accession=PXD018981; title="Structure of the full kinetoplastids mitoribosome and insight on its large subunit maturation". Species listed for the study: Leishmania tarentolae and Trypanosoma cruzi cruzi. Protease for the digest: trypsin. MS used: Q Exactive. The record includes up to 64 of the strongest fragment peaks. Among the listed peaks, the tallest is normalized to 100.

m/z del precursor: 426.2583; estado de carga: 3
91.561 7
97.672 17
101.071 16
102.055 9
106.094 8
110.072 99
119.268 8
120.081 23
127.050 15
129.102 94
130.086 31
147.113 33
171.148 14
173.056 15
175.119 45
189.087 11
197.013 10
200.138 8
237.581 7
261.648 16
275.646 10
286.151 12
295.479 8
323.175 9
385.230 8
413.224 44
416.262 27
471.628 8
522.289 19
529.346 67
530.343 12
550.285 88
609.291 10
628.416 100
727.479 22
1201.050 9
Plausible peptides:
- RQQHVVLLQR (prob. 99%)
Modifications: none
Theoretical neutral mass: 1275.7524 Da
Intensity explained: 59%
Backbone bonds with an ion: 6 of 9
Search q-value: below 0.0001
Protein: Pentacotripeptide-repeat region of PRORP domain-containing protein (LtaPh_2904451, A0A640KL19)
Protein positions: 43-52
Organism: Leishmania tarentolae
Residues the ladder does not order: R1-Q3, L8-Q9
Peak annotations: 628.416 y5 | 110.072 H immonium | 550.285 b4 | 529.346 y4 | 175.119 y1 | 413.224 b3 | 416.262 y3 | 727.479 y6 | 522.289 a4 | 101.071 Q immonium | 286.151 y2-NH3 | 275.646 b4++ | 385.230 a3